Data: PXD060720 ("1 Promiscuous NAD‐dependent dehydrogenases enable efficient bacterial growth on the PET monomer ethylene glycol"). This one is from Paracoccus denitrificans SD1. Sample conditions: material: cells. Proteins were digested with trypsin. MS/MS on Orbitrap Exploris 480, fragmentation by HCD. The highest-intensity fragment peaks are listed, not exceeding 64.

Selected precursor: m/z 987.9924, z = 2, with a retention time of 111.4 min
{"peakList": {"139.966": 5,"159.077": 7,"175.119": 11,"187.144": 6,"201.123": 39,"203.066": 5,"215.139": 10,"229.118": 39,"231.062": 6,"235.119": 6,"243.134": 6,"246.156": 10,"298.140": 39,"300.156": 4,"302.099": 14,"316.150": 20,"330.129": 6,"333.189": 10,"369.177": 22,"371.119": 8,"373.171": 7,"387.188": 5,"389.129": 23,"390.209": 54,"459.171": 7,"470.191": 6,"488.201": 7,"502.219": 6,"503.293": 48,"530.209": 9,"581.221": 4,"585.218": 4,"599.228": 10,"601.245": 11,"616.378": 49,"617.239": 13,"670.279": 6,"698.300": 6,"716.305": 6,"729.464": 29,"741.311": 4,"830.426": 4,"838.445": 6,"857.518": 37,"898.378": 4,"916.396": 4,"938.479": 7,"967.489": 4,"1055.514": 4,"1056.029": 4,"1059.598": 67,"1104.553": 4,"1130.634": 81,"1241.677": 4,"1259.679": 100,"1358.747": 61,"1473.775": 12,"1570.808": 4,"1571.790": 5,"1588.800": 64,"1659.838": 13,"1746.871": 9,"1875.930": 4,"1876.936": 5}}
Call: DLSAN(+0.98)DVEAAMQIILGSAR
ID confidence: confident, 99%
Theoretical neutral mass: 1973.9728 Da | Matched intensity: 87% | Organism: Paracoccus denitrificans | Stretches of unproven order: D1-L2, A10-M11
Labelled peaks: y12 at 1259.679, y11 at 1130.634, y10 at 1059.598, y15 at 1588.800, y13 at 1358.747, y4 at 390.209, y6 at 616.378, y5 at 503.293, b3-H2O at 298.140, b2 at 229.118, a2 at 201.123, y8 at 857.518, y7 at 729.464, internal-SAN(+0.98)D at 389.129, b4-H2O at 369.177, b3 at 316.150, internal-AN(+0.98)D at 302.099, b6 at 617.239, y16 at 1659.838, y14 at 1473.775, y1 at 175.119, b6-H2O at 599.228, y2 at 246.156, y3 at 333.189, y17 at 1746.871, internal-SA at 159.077, internal-N(+0.98)DVE at 459.171, internal-N(+0.98)DV at 330.129, b7-H2O at 698.300, b7 at 716.305, internal-N(+0.98)D at 231.062, b5 at 502.219, internal-N(+0.98)D-CO at 203.066, b4 at 387.188, b9 at 916.396, internal-VEA at 300.156, y12-H2O at 1241.677, b9-H2O at 898.378, y16++ at 830.426